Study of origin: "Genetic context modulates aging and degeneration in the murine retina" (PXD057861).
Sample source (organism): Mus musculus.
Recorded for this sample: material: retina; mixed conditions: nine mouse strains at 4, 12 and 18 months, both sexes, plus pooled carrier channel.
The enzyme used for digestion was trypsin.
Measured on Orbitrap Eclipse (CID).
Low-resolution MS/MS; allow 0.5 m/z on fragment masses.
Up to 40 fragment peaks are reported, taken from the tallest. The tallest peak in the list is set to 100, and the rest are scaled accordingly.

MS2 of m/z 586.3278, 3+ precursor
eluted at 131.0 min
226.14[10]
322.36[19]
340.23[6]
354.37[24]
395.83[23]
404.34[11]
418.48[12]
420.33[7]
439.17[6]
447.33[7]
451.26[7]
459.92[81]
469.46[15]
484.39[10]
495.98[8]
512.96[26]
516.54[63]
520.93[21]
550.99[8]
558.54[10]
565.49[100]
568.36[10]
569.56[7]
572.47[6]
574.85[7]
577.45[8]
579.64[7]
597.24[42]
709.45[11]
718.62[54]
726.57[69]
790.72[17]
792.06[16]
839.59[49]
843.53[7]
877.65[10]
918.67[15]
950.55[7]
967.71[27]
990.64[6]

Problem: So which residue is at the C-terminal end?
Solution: Arginine (R)

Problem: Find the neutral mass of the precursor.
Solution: The neutral mass is 1755.962 Da, from (m/z − 1.00728) × 3.

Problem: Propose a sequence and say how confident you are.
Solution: [+304.2071]-LFPQQLEQFFR (0.99)

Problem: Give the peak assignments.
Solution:
mz,ion
322.36,y(2)+
469.46,y(3)+
726.57,y(5)+
839.59,y(6)+
420.33,y(6)++
967.71,y(7)+
484.39,y(7)++
597.24,y(9)++
418.48,b(1)+
565.49,b(2)+
790.72,b(4)+
918.67,b(5)+
459.92,b(5)++
516.54,b(6)++
718.62,b(9)++
792.06,b(10)++
950.55,y(7)-NH3+
709.45,y(5)-NH3+ or b(9)-H2O++

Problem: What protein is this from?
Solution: Carbonic anhydrase 14 (Ca14, Q9WVT6), residues 201 to 211.

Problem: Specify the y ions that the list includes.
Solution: y2, y3, y5, y6, y7 and y9.